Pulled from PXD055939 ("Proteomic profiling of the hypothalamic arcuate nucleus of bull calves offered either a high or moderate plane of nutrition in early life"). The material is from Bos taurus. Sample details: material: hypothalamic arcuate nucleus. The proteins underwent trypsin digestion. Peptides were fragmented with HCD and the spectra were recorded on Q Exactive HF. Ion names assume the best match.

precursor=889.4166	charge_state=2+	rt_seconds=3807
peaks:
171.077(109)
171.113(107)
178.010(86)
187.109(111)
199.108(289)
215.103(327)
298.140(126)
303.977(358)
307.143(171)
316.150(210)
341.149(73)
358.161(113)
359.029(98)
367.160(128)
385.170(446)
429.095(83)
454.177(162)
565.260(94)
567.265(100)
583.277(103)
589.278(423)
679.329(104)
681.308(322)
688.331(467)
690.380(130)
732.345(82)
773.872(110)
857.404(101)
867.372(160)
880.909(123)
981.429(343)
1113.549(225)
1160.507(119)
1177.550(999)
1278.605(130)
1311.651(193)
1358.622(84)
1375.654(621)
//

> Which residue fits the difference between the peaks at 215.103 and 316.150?
Observed 101.047, residue mass 101.048, matched to threonine (T).

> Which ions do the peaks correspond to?
307.143 (y2), 454.177 (y3), 567.265 (y4), 681.308 (y5), 981.429 (y7), 1177.550 (y9), 589.278 (y9++), 1278.605 (y10), 1375.654 (y11), 688.331 (y11++), 215.103 (b2), 316.150 (b3), 1113.549 (y9-CH4SO), 1311.651 (y11-CH4SO), 1358.622 (y11-NH3), 679.329 (y11-H2O++), 298.140 (b3-H2O), 385.170 (b4-H2O), 583.277 (b6-H2O), 187.109 (a2), 880.909 (precursor-NH3++), 171.113 (internal PT-CO), 199.108 (internal PT)

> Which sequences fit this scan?
* VDTSPTPVNWNLM[Oxidation]C[Carbamidomethyl]K	0.99